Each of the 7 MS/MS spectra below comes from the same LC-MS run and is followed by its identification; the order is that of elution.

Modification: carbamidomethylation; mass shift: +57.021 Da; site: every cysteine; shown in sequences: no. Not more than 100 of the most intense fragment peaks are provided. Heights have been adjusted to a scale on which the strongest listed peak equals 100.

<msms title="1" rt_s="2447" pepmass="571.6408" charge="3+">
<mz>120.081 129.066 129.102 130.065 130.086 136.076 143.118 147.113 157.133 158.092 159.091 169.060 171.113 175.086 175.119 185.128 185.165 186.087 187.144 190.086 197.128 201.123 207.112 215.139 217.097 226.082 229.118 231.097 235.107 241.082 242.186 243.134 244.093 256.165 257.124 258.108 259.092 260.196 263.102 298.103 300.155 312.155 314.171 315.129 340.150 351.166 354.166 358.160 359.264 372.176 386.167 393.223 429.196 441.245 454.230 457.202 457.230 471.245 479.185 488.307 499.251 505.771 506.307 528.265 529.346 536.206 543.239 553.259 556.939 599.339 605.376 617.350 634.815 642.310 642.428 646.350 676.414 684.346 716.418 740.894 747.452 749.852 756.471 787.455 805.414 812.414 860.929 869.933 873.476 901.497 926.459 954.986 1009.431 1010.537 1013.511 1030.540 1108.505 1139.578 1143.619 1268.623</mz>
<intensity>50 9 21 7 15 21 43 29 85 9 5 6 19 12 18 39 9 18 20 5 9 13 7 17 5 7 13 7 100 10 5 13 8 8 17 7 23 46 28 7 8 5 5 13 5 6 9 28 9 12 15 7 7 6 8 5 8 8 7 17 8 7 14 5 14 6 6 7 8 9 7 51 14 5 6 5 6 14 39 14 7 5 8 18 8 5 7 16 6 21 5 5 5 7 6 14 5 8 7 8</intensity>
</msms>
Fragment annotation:
  147.113 y1
  260.196 y2
  359.264 y3
  488.307 y4
  617.350 y5
  716.418 y6
  787.455 y7
  901.497 y8
  1030.540 y9
  1143.619 y10
  185.128 b2
  256.165 b3
  441.245 b5
  812.414 b8
  926.459 b9
  129.102 y1-H2O
  130.086 y1-NH3
  242.186 y2-H2O
  599.339 y5-H2O
  1013.511 y9-NH3
  553.259 b6-NH3
  157.133 a2
  257.124 internal AGQ
  300.155 internal AVE
  315.129 internal GQE
  340.150 internal VEE-H2O
  354.166 internal ELE-H2O
  358.160 internal VEE
  372.176 internal ELE
  386.167 internal AGQE
  429.196 internal AVEE
  457.230 internal VEEV
  471.245 internal EEVI
Best match: AIAGQELENAVEEVIK
Probability: 0.99
Molecular formula: C74H125N19O27
Share of listed intensity explained: 43%
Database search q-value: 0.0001
Source protein: Transcription termination factor Rho (rho, B5Y8S3)
Further peaks fit a co-eluting peptide: AYGQSSVFEAAVIFAR [z=3] - y1 175.119, b2 235.107, y3 393.223, y4 506.307, y5 605.376, y6 676.414, y7 747.452

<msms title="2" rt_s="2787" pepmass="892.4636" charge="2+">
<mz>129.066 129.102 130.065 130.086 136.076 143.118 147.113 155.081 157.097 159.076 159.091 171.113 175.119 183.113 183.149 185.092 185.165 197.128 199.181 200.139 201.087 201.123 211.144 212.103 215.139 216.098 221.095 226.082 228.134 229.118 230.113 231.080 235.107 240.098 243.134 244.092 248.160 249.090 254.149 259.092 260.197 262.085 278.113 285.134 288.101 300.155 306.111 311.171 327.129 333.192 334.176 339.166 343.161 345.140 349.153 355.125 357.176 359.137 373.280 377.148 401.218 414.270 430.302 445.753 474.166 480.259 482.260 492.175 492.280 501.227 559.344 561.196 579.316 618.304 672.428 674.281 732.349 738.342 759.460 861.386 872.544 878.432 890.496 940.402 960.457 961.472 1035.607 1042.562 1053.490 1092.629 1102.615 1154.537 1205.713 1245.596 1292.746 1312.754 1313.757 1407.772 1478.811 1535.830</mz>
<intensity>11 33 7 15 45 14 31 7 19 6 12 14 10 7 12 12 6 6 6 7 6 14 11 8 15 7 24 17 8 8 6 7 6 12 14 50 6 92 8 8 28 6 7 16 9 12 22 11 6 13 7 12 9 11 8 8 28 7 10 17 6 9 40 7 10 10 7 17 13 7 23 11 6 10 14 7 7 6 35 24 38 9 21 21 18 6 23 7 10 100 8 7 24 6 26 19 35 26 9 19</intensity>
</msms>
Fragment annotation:
  147.113 y1
  260.197 y2
  373.280 y3
  430.302 y4
  559.344 y5
  672.428 y6
  759.460 y7
  872.544 y8
  1035.607 y9
  1092.629 y10
  1205.713 y11
  1292.746 y12
  1407.772 y13
  1478.811 y14
  1535.830 y15
  249.090 b2
  306.111 b3
  377.148 b4
  492.175 b5
  129.102 y1-H2O
  130.086 y1-NH3
  185.092 b2-CH4SO
  231.080 b2-H2O
  288.101 b3-H2O
  359.137 b4-H2O
  474.166 b5-H2O
  561.196 b6-H2O
  674.281 b7-H2O
  221.095 a2
  278.113 a3
  349.153 a4
  129.066 internal GA
  143.118 internal LG-CO
  159.076 internal TG
  171.113 internal LG
  183.113 internal SL-H2O
  201.123 internal SL
  212.103 internal TGA-H2O
  215.139 internal LE-CO
  230.113 internal TGA
  243.134 internal LE
  244.092 internal GAD
  300.155 internal LEG
  334.176 internal LGY
  345.140 internal TGAD
  136.076 imm Y
Best match: M[+15.9949]TGADSLGYLSLEGLLK
Probability: 0.99
Molecular formula: C78H130N18O27S
Share of listed intensity explained: 63%
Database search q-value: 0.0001
Source protein: Amidophosphoribosyltransferase (purF, A3DEV2)
Further peaks fit a co-eluting peptide: FHSFVNEVIGDYNTLSDEEFWK [z=3] - b2 285.134, y2 333.192, y3 480.259, b5 618.304, b6 732.349, y5 738.342, b7 861.386, y7 940.402, b8 960.457, y8 1053.490, y9 1154.537, b11 1245.596

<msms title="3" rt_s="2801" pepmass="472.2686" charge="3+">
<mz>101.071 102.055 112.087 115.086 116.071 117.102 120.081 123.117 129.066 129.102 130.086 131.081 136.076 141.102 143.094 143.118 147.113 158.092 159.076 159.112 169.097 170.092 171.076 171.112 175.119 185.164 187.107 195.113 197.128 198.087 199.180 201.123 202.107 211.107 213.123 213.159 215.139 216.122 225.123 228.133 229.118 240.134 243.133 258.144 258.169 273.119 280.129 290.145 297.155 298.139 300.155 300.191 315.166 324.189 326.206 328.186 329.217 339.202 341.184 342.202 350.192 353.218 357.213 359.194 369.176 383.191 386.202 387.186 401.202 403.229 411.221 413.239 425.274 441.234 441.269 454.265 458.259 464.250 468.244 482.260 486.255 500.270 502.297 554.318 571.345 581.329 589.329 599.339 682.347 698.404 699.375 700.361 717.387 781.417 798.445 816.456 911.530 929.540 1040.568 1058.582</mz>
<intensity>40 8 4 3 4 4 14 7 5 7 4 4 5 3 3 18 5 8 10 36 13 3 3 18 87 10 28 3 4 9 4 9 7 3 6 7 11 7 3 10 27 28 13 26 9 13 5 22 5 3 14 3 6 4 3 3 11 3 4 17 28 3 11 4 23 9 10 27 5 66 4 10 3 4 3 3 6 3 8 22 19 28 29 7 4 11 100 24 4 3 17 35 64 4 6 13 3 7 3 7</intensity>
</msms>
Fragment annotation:
  175.119 y1
  290.145 y2
  403.229 y3
  502.297 y4
  589.329 y5
  717.387 y6
  359.194 y6++
  816.456 y7
  929.540 y8
  1058.582 y9
  187.107 b2
  258.144 b3
  357.213 b4
  486.255 b5
  599.339 b6
  698.404 b7
  158.092 y1-NH3
  273.119 y2-NH3
  386.202 y3-NH3
  699.375 y6-H2O
  700.361 y6-NH3
  350.192 y6-H2O++
  798.445 y7-H2O
  911.530 y8-H2O
  1040.568 y9-H2O
  169.097 b2-H2O
  240.134 b3-H2O
  339.202 b4-H2O
  468.244 b5-H2O
  581.329 b6-H2O
  159.112 a2
  329.217 a4
  458.259 a5
  571.345 a6
  131.081 internal SA-CO
  143.118 internal AV-CO
  159.076 internal SA
  171.112 internal AV
  185.164 internal LV-CO
  201.123 internal VE-CO
  211.107 internal VE-H2O
  213.159 internal LV
  215.139 internal EL-CO
  225.123 internal EL-H2O
  228.133 internal VQ
  229.118 internal VE
  243.133 internal EL
  297.155 internal VQS-H2O
  300.155 internal AVE
  300.191 internal SVL
  315.166 internal VQS
  324.189 internal VEL-H2O
  328.186 internal VLD
  342.202 internal VEL
  387.186 internal SAVE
  413.239 internal AVEL
  441.269 internal VELV
  101.071 imm Q
  102.055 imm E
  112.087 imm R-NH3
Best match: VSAVELVQSVLDR
Probability: 0.99
Molecular formula: C61H107N17O21
Share of listed intensity explained: 80%
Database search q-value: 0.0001
Source protein: Glutamyl-tRNA(Gln) amidotransferase subunit A (gatA, A3DE85)

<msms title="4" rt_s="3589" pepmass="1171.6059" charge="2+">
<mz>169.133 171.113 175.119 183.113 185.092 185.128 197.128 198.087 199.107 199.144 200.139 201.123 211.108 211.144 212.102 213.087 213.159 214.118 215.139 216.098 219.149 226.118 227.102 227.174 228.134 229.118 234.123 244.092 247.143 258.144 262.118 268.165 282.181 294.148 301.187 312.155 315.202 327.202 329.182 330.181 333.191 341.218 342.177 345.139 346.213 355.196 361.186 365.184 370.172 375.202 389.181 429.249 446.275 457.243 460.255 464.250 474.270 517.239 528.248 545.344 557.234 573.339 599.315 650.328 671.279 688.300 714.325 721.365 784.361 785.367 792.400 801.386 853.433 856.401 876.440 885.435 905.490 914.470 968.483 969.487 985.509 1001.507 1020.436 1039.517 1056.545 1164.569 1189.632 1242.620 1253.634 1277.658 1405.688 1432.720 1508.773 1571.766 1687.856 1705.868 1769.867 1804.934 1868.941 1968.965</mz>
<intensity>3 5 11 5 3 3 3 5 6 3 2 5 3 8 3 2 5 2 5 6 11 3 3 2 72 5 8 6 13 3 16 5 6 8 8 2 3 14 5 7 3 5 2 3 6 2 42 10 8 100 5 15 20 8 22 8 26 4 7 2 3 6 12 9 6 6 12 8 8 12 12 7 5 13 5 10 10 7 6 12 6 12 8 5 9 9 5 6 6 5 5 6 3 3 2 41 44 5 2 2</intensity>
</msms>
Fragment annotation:
  294.148 y2
  365.184 y3
  528.248 y4
  714.325 y5
  785.367 y6
  856.401 y7
  969.487 y8
  1253.634 y11
  1571.766 y14
  1769.867 y16
  885.435 y16++
  1868.941 y17
  228.134 b2
  375.202 b3
  474.270 b4
  573.339 b5
  301.187 y3-CH4SO
  464.250 y4-CH4SO
  650.328 y5-CH4SO
  721.365 y6-CH4SO
  792.400 y7-CH4SO
  905.490 y8-CH4SO
  1189.632 y11-CH4SO
  1705.868 y16-CH4SO
  853.433 y16-CH4SO++
  1804.934 y17-CH4SO
  211.108 b2-NH3
  457.243 b4-NH3
  1242.620 b12-H2O
  200.139 a2
  446.275 a4
  545.344 a5
  341.218 internal NIL
  346.213 internal FVV
  355.196 internal VPTG
  361.186 internal NFV
  370.172 internal PTGN
  460.255 internal NFVV
  517.239 internal PTGNF
Best match: INFVVPTGNFGNILAAWYAM[+15.9949]K
Probability: 0.99
Molecular formula: C111H164N26O28S
Share of listed intensity explained: 62%
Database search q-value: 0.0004
Source protein: Threonine synthase (thrC, L7VS49)

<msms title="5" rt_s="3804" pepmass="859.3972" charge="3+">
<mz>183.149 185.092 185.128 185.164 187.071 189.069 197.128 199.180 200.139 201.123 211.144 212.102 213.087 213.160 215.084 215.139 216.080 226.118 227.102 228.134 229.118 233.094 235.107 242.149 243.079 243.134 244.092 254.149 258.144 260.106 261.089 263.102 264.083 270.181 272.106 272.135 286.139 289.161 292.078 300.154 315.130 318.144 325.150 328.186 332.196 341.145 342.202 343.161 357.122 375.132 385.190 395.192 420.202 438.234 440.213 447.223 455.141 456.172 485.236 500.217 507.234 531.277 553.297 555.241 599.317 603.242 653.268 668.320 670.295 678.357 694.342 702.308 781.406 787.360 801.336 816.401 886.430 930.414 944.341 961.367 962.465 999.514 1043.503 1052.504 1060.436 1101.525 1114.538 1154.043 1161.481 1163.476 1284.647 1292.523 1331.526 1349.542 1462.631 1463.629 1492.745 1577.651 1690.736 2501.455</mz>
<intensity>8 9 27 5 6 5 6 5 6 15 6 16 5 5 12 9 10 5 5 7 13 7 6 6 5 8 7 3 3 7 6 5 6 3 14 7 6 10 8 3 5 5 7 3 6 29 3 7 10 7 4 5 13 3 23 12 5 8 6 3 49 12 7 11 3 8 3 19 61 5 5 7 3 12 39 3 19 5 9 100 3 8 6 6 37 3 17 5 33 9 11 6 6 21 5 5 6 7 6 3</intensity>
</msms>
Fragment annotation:
  289.161 y2
  420.202 y3
  507.234 y4
  670.295 y5
  801.336 y6
  961.367 y7
  1060.436 y8
  1161.481 y9
  1292.523 y10
  1349.542 y11
  1462.631 y12
  1577.651 y13
  1690.736 y14
  185.128 b2
  332.196 b3
  447.223 b4
  787.360 b7
  886.430 b8
  999.514 b9
  1114.538 b10
  1284.647 b12
  272.135 y2-NH3
  653.268 y5-NH3
  944.341 y7-NH3
  1331.526 y11-H2O
  185.092 internal DP-CO
  185.164 internal VL-CO
  189.069 internal GM
  201.123 internal TV
  212.102 internal PN
  213.087 internal DP
  213.160 internal VL
  215.084 internal MT-H2O
  229.118 internal EV
  233.094 internal MT
  235.107 internal FD-CO
  244.092 internal NE
  260.106 internal VC
  263.102 internal FD
  264.083 internal CM-CO
  286.139 internal DLG
  292.078 internal CM
  325.150 internal NEV-H2O
  328.186 internal VLD
  341.145 internal PNE
  342.202 internal EVL
  343.161 internal NEV
  440.213 internal PNEV
  455.141 internal CMY
  456.172 internal DPNE
  553.297 internal PNEVL
  668.320 internal PNEVLD
  1463.629 y12 M+1
Best match: AIFDPNEVLDLGMTVCMYSMNR
Probability: 0.99
Molecular formula: C110H174N28O35S4
Share of listed intensity explained: 74%
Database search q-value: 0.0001
Source protein: Uncharacterized protein (Cthe_1101, A3DEF4)

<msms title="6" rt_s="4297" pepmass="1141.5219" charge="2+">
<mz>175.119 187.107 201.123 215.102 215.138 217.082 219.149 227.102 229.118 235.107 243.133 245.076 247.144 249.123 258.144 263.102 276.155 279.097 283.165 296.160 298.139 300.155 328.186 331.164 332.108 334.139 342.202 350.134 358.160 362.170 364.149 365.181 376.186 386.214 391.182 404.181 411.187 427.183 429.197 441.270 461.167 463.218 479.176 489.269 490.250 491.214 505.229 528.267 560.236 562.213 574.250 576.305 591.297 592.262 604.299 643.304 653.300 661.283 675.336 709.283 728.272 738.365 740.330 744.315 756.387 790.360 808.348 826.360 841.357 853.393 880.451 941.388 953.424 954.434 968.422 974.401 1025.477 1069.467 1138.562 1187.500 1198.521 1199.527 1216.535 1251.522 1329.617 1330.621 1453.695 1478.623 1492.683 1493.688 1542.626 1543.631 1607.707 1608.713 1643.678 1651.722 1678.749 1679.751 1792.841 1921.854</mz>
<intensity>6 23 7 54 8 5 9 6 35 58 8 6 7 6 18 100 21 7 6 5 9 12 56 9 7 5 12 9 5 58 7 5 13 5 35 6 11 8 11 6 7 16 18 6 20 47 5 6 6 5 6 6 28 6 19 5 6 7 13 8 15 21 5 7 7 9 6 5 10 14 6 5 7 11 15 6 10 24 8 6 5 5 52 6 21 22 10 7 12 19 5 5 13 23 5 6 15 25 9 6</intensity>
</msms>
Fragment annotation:
  276.155 y2
  391.182 y3
  490.250 y4
  591.297 y5
  738.365 y6
  853.393 y7
  968.422 y8
  1069.467 y9
  1216.535 y10
  1329.617 y11
  1492.683 y12
  1607.707 y13
  1678.749 y14
  263.102 b2
  362.170 b3
  491.214 b4
  604.299 b5
  675.336 b6
  790.360 b7
  953.424 b8
  258.144 y2-H2O
  1198.521 y10-H2O
  235.107 a2
  463.218 a4
  576.305 a5
  187.107 internal VD-CO
  201.123 internal TV
  215.102 internal VD
  215.138 internal EL-CO
  217.082 internal TD
  219.149 internal FV-CO
  229.118 internal VE
  243.133 internal EL
  245.076 internal DE
  247.144 internal FV
  249.123 internal FT
  279.097 internal DY
  300.155 internal LAD
  332.108 internal TDD
  342.202 internal VEL
  350.134 internal ADY
  364.149 internal FTD
  376.186 internal FVE
  429.197 internal ELAD
  479.176 internal FTDD
  489.269 internal FVEL
  1199.527 y10-H2O M+1
  1330.621 y11 M+1
  1493.688 y12 M+1
  1608.713 y13 M+1
  1679.751 y14 M+1
Best match: DFVELADYIFTDDFTVDEK
Probability: 0.99
Molecular formula: C105H148N20O37
Share of listed intensity explained: 73%
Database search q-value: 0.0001
Source protein: Glutamate--tRNA ligase (gltX, B5Y7R0)

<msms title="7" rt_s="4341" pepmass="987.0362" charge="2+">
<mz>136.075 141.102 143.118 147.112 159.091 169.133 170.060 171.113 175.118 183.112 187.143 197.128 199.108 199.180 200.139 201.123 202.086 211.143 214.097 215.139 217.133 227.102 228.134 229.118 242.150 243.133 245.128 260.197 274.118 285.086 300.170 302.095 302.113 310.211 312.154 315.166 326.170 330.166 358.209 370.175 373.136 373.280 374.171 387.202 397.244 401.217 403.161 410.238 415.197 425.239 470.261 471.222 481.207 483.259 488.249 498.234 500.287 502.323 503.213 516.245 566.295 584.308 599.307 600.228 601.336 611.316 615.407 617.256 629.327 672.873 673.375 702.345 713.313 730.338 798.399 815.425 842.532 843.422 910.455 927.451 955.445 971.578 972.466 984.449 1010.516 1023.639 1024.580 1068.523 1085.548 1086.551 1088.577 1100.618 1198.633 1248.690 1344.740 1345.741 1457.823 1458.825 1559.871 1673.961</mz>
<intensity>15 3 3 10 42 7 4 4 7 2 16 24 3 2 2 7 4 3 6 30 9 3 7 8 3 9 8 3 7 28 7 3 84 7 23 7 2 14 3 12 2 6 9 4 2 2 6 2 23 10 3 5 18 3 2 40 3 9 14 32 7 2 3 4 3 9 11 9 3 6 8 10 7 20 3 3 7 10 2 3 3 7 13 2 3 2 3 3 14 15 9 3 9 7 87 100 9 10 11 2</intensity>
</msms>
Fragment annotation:
  147.112 y1
  260.197 y2
  373.280 y3
  502.323 y4
  615.407 y5
  842.532 y7
  971.578 y8
  1100.618 y9
  1344.740 y11
  672.873 y11++
  1457.823 y12
  302.113 b2
  415.197 b3
  516.245 b4
  629.327 b5
  498.234 b4-H2O
  611.316 b5-H2O
  274.118 a2
  387.202 a3
  488.249 a4
  601.336 a5
  312.154 internal DIT-H2O
  330.166 internal DIT
  373.136 internal EEN
  374.171 internal PFE
  470.261 internal ENLL
  503.213 internal PFEE
  617.256 internal PFEEN
  730.338 internal PFEENL
  159.091 imm W
  673.375 y11++ M+1
  1345.741 y11 M+1
  1458.825 y12 M+1
Best match: WDITLPFEENLLELIK
Probability: 0.99
Molecular formula: C94H145N19O27
Share of listed intensity explained: 57%
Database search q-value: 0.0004
Source protein: Radical SAM domain protein (COPRO5265_0683, B5Y8D4)

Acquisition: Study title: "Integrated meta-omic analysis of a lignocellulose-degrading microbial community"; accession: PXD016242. The proteins were cleaved with trypsin. MS instrument: Q Exactive | fragmentation: HCD.